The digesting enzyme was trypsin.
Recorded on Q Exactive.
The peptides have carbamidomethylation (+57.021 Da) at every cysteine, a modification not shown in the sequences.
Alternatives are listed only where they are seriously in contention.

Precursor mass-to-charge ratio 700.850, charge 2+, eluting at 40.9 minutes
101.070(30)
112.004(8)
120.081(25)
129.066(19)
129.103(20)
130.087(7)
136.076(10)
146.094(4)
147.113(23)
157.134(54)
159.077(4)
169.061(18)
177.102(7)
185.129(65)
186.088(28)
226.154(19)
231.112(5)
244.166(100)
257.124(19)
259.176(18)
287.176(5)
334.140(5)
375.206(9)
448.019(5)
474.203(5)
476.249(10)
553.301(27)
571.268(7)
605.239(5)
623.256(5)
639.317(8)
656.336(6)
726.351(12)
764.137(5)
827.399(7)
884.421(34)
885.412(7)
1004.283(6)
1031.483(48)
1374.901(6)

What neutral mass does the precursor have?
The expression (m/z − 1.00728) × 2 evaluates to 1399.685 Da.

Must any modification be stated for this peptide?
No, none to report.

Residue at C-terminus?
Lysine (K).

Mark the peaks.
101.07 Imm-Q, 120.08 Imm-F, 129.07 AG internal, 129.10 y1-H2O, 130.09 y1-NH3, 136.08 Imm-Y, 147.11 y1, 157.13 a2, 159.08 GT internal, 185.13 b2, 186.09 GQ internal, 226.15 y2-H2O, 244.17 y2, 257.12 AGQ internal, 375.21 y3, 476.25 y4, 571.27 y10-H2O^2, 639.32 y5, 726.35 y6, 827.40 y7, 884.42 y8, 1031.48 y9

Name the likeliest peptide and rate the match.
1) LAGQFGTSYTMPK (prob. 99%)

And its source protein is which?
Capsule assembly Wzi family protein (TPE_1931, S5ZVR6, Treponema pedis), residues 337 to 349.

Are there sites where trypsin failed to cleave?
Missed sites: 0.

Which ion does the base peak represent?
m/z 244.166, ion y2, the last 2 residues (PK), charge 1+.

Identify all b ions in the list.
b2.